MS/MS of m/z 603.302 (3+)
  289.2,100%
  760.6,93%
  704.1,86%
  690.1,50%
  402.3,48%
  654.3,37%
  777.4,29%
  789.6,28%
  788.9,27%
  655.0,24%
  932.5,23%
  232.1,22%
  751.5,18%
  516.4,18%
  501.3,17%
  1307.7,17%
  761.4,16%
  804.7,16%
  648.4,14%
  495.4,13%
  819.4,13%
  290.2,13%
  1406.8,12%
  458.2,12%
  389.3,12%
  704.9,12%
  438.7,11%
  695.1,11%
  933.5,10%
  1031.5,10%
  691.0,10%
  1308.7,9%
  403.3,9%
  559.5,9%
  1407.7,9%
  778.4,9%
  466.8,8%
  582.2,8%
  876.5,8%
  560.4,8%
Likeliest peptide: VTDAATMEIVEM(ox)VLGGR - 99%
Modified residues: oxidation on M12
Calculated mass: 1806.8856 Da
Explained intensity: 81%
Cleavages seen: 11 of 16
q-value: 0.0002
Protein: acetylglutamate kinase (CHLRE_01g015000v5, A8HPI1)
Organism: Chlamydomonas reinhardtii
Neutral mass: 1806.884 Da
Order not fixed by the main ion series: V1-T2, D3-A5, M7-E8, G16-R17
Marked peaks: y(2) = 232.1; y(3) = 289.2; y(4) = 402.3; y(5) = 501.3; y(6) = 648.4; y(7) = 777.4; y(7)++ = 389.3; y(8) = 876.5; y(8)++ = 438.7; y(9)++ = 495.4; y(15)++ = 804.7; b(5) = 458.2; b(6) = 559.5; b(8) = 819.4; b(9) = 932.5; b(9)++ = 466.8; b(10) = 1031.5; b(10)++ = 516.4; b(12) = 1307.7; b(12)++ = 654.3; b(13) = 1406.8; b(13)++ = 704.1; b(14)++ = 760.6; b(15)++ = 788.9; b(13)-H2O++ = 695.1; b(14)-H2O++ = 751.5; y(4) 13C = 403.3; y(7) 13C = 778.4; b(9) 13C = 933.5; b(12) 13C = 1308.7; b(13) 13C = 1407.7

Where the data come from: Origin (species): Chlamydomonas reinhardtii. Conditions of this sample: run type: fraction series; strain: UTEX 2337 (cell wall-less); material: whole cells; extract: nuclear extract (CelLytic PN kit); method: size exclusion fractionation (BioSep-SEC-s4000), Orbitrap Fusion; fraction: 27. Enzyme: trypsin. The fragment scans are low resolution (about ±0.5 m/z).